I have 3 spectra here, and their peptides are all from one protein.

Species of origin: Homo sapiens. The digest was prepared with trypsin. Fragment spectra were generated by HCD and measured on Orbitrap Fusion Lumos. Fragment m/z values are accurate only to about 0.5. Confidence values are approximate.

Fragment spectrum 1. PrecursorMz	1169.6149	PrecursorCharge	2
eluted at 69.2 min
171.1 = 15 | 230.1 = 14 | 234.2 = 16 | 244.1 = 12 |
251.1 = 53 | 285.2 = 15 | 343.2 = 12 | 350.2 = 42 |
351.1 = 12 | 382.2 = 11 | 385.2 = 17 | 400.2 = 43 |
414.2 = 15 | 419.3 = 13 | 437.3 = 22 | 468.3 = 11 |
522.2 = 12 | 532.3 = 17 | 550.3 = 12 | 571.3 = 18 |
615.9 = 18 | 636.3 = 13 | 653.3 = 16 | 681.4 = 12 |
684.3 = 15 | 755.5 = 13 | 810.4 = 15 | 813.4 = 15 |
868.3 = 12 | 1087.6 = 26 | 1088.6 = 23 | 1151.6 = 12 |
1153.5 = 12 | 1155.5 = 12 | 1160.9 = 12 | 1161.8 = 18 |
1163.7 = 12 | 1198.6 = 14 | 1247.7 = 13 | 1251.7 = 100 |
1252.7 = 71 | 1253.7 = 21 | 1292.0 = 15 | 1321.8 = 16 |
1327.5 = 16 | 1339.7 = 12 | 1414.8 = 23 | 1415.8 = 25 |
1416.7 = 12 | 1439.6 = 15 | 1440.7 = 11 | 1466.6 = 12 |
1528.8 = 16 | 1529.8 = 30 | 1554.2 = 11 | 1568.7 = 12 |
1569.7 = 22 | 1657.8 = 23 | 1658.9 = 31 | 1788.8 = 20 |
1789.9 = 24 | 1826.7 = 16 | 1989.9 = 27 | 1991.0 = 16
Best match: LHVSLMENYPGTLQALGEPIR, probability 99%
Interpreted peaks: 385.2 [y(3)+], 571.3 [y(5)+], 684.3 [y(6)+], 755.5 [y(7)+], 1251.7 [y(12)+], 1414.8 [y(13)+], 1528.8 [y(14)+], 1657.8 [y(15)+], 1788.8 [y(16)+], 251.1 [b(2)+], 350.2 [b(3)+], 437.3 [b(4)+], 550.3 [b(5)+], 681.4 [b(6)+], 810.4 [b(7)+], 1087.6 [b(9)+], 234.2 [b(2)-NH3+], 419.3 [b(4)-H2O+], 532.3 [b(5)-H2O+], 522.2 [a(5)+], 653.3 [a(6)+], 1160.9 [parent-H2O++], 351.1 [b(3)+ iso1], 1252.7 [y(12)+ iso1], 1415.8 [y(13)+ iso1], 1789.9 [y(16)+ iso1]

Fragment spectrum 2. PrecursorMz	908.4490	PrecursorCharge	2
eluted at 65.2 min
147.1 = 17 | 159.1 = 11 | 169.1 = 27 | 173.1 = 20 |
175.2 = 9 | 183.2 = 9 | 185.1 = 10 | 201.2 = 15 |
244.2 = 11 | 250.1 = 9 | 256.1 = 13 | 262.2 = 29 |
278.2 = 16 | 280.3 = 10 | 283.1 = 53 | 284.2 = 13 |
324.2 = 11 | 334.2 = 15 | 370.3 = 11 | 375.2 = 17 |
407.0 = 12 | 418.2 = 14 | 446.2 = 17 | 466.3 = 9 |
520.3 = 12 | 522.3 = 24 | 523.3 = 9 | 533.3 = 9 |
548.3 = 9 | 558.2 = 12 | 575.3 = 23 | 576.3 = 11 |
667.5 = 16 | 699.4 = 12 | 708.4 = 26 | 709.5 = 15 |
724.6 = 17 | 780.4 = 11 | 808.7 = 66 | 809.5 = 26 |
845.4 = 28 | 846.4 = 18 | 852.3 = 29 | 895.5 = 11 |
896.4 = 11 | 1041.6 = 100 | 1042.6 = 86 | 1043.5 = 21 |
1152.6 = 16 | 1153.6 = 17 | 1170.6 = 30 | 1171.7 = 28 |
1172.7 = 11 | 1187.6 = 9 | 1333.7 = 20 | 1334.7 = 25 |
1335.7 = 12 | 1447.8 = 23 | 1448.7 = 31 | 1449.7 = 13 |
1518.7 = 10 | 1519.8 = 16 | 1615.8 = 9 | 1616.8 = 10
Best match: ISPANYEPVHWFLDK, probability 90%
Interpreted peaks: 147.1 [y(1)+], 262.2 [y(2)+], 375.2 [y(3)+], 522.3 [y(4)+], 708.4 [y(5)+], 845.4 [y(6)+], 1041.6 [y(8)+], 1170.6 [y(9)+], 1333.7 [y(10)+], 667.5 [y(10)++], 1447.8 [y(11)+], 724.6 [y(11)++], 1518.7 [y(12)+], 1615.8 [y(13)+], 808.7 [y(13)++], 201.2 [b(2)+], 244.2 [y(2)-H2O+], 1152.6 [y(9)-H2O+], 1153.6 [y(9)-NH3+], 183.2 [b(2)-H2O+], 280.3 [b(3)-H2O+], 466.3 [b(5)-NH3+], 173.1 [a(2)+], 159.1 [W immonium], 523.3 [y(4)+ iso1], 709.5 [y(5)+ iso1], 846.4 [y(6)+ iso1], 1171.7 [y(9)+ iso1], 1616.8 [y(13)+ iso1]

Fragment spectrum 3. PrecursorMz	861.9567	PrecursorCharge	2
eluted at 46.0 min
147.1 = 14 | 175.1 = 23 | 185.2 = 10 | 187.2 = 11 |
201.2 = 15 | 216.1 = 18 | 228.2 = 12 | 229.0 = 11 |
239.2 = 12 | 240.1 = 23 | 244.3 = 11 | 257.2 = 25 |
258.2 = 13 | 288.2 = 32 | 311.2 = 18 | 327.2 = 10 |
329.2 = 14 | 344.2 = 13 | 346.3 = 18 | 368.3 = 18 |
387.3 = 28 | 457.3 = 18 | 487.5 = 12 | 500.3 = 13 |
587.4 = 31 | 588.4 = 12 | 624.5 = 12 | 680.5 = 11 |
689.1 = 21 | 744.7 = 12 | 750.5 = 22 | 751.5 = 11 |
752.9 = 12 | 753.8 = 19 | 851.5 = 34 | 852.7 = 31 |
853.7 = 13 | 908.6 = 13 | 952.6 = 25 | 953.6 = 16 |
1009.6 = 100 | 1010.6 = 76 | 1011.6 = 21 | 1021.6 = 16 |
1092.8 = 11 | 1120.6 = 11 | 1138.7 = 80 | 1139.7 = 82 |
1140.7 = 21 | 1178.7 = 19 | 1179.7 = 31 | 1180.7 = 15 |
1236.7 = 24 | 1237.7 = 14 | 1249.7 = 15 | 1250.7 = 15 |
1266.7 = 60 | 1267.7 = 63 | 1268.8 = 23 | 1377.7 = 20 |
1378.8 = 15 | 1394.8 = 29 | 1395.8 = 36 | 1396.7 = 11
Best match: LSQQQEGTTYSLVLR, probability 99%
Interpreted peaks: 175.1 [y(1)+], 288.2 [y(2)+], 387.3 [y(3)+], 500.3 [y(4)+], 587.4 [y(5)+], 750.5 [y(6)+], 851.5 [y(7)+], 952.6 [y(8)+], 1009.6 [y(9)+], 1138.7 [y(10)+], 1266.7 [y(11)+], 1394.8 [y(12)+], 201.2 [b(2)+], 329.2 [b(3)+], 457.3 [b(4)+], 1120.6 [y(10)-H2O+], 1249.7 [y(11)-NH3+], 1377.7 [y(12)-NH3+], 311.2 [b(3)-H2O+], 588.4 [y(5)+ iso1], 751.5 [y(6)+ iso1], 953.6 [y(8)+ iso1], 1010.6 [y(9)+ iso1], 1250.7 [y(11)-NH3+ iso1], 1378.8 [y(12)-NH3+ iso1]

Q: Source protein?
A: Obscurin (OBSCN, Q5VST9).